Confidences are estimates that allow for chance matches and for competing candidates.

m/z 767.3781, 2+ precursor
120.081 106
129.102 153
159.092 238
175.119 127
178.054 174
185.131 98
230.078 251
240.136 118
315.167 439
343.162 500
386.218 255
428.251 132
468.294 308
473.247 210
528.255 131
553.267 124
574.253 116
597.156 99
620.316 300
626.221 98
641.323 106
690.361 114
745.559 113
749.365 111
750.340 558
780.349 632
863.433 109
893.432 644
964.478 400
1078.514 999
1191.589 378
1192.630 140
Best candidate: GGDIINALC[Carbamidomethyl]FSPNR
Reliability: confident, 99%
PTMs: carbamidomethylation on C9
Chemical formula: C65H104N20O21S
Monoisotopic mass: 1532.7406 Da
Share of listed intensity explained: 66%
Backbone bonds with an ion: 10 of 13
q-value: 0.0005
Source protein: Small ribosomal subunit protein RACK1 (RACK1, P63244)
Precursor neutral mass: 1532.742 Da
Termini: one end was not made by the enzyme
Order not shown by the fragments: G1-D3, P12-N13
Fragment ions: 175.119 y1; 386.218 y3; 473.247 y4; 620.316 y5; 780.349 y6; 893.432 y7; 964.478 y8; 1078.514 y9; 1191.589 y10; 230.078 b3; 343.162 b4; 641.323 b7; 553.267 b6-NH3; 315.167 a4; 120.081 immonium F

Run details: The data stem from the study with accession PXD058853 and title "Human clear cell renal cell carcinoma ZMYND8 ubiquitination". Source species: Homo sapiens. Conditions of this sample: strain: HEK293T; material: cell lysate immunoprecipitate; genotype: overexpression of tagged ZMYND8, ubiquitin and SPOP. The digesting enzyme was trypsin. MS/MS acquired on LTQ Orbitrap Elite. Where isotope peaks gave a fragment's charge, it was converted to its singly charged m/z.